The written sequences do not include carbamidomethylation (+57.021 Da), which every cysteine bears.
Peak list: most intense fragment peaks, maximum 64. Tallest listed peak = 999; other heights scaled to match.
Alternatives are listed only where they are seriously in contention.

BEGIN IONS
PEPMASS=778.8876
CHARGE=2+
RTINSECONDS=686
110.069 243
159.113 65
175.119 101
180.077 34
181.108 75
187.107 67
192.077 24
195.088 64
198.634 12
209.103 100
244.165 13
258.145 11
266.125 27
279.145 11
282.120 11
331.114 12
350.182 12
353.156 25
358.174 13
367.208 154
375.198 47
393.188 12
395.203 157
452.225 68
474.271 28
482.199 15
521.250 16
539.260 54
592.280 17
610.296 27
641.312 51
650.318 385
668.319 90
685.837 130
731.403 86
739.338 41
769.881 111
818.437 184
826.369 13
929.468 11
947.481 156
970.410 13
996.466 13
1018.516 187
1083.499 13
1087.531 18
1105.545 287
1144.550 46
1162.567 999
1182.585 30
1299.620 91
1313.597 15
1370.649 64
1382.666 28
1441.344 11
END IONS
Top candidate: SVAHGSAESGSLVAER - very high, 99%
PTMs: none | Elemental formula: C63H105N21O25 | Monoisotopic mass: 1555.7590 Da | Mass error: +1.0 ppm | Explained intensity: 93% | Backbone bonds with an ion: 12 of 15 | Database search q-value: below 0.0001 | Protein: Uncharacterized protein (SMACR_03978, A0A8S9A0S3) | Residues: 1064-1079 | Organism: Sordaria macrospora | Observed mass: 1555.761 Da | Order not fixed by the main ion series: S1-V2, G10-S11, A14-E15
What each peak is: 110.069 [imm(H)], 159.113 [a2], 175.119 [y1], 181.108 [int. AH-CO], 187.107 [b2], 195.088 [int. HG], 209.103 [int. AH], 258.145 [b3], 266.125 [int. AHG], 282.120 [int. HGS], 353.156 [int. AHGS], 358.174 [y3-NH3], 367.208 [a4], 375.198 [y3], 395.203 [b4], 452.225 [b5], 474.271 [y4], 521.250 [b6-H2O], 539.260 [b6], 592.280 [b7-H2O], 610.296 [b7], 641.312 [y13-H2O 2+], 650.318 [y13 2+], 685.837 [y14 2+], 731.403 [y7], 739.338 [b8], 769.881 [precursor-H2O 2+], 818.437 [y8], 826.369 [b9], 929.468 [y9-H2O], 947.481 [y9], 970.410 [b11], 1018.516 [y10], 1083.499 [b12], 1087.531 [y11-H2O], 1105.545 [y11], 1144.550 [y12-H2O], 1162.567 [y12], 1182.585 [b13], 1299.620 [y13], 1382.666 [b15]

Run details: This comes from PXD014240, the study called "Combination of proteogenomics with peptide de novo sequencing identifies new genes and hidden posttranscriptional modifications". This sample is of Sordaria macrospora origin. Experimental condition: strain: R19027 (wild type); genotype: wild type; genome: PRJNA391581; material: mycelium; time: 7 days; medium: BMM liquid medium; method: trypsin digestion, pH 8. The enzyme used for digestion was trypsin.